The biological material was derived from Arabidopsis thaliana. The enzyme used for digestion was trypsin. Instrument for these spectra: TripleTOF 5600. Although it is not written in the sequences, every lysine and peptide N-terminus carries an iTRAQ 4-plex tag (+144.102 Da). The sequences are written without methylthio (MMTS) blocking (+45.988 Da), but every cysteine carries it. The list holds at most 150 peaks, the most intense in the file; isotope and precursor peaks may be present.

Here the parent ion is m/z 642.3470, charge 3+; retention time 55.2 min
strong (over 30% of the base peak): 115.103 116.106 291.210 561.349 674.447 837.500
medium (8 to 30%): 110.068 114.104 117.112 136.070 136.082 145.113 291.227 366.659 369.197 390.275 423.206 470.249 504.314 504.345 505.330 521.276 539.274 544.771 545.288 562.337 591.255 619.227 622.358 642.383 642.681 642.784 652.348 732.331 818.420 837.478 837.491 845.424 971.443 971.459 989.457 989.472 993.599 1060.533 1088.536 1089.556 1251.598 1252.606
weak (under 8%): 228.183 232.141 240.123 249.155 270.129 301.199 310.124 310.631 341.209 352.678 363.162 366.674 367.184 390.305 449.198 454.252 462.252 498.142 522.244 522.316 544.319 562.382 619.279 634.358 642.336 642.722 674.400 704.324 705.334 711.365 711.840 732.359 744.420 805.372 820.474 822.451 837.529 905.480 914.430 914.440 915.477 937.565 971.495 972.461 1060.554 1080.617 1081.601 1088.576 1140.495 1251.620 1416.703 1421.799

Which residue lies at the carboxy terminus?
The residue is lysine (K).

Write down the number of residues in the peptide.
Length: 15 residues.

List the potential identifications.
SHTCLLSGVYIGNVK (very high, 99%)

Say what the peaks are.
ion	m/z
reporter ion	114.104
reporter ion	115.103
reporter ion	116.106
reporter ion	117.112
b1	232.141
y1	291.210
b4^2	310.124
a2	341.209
b5^2	366.674
b2	369.197
b6^2	423.206
b3	470.249
y4-NH3	544.319
b9^2	544.771
y4	561.349
b12^2	711.365
b5	732.331
y6-NH3	820.474
y6	837.491
b6	845.424
b7-H2O	914.430
b8-H2O	971.459
b8-H2O M+1	972.461
b8	989.472
y8	993.599
y9	1080.617
b9	1088.536
b10	1251.598
b10 M+1	1252.606